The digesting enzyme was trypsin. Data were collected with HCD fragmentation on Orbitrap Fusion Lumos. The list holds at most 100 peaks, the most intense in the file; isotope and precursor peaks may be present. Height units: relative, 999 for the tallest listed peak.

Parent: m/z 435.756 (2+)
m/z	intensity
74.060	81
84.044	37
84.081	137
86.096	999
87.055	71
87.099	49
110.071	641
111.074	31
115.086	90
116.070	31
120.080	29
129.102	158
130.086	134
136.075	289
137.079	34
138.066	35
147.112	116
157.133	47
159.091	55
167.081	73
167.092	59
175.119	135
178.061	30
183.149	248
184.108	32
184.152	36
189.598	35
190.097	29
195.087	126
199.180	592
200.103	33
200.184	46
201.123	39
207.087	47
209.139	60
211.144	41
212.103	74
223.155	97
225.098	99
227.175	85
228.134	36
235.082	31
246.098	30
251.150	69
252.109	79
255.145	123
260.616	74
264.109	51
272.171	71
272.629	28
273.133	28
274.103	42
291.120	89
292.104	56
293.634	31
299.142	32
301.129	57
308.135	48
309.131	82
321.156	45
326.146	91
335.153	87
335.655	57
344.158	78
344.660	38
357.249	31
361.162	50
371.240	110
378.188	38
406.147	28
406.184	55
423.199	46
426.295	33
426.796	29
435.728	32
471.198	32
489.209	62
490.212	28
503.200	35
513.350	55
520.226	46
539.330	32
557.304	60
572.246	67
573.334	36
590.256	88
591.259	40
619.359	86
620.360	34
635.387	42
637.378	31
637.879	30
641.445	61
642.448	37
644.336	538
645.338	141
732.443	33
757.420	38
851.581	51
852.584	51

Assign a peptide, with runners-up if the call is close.
IISGEVPR (95%)

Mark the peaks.
84.044 [E-H2O immonium]; 86.096 [L/I immonium]; 87.099 [L/I immonium isotope]; 175.119 [y1]; 199.180 [a2]; 200.184 [a2 isotope]; 227.175 [b2]; 255.145 [y2-NH3]; 272.171 [y2]; 274.103 [int SGE]; 371.240 [y3]; 557.304 [y5]; 644.336 [y6]; 645.338 [y6 isotope]; 757.420 [y7]

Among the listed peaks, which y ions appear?
y1, y2, y3, y5, y6 and y7.

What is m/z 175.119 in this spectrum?
Identity of m/z 175.119: y1 - the last residue (R), charge 1+.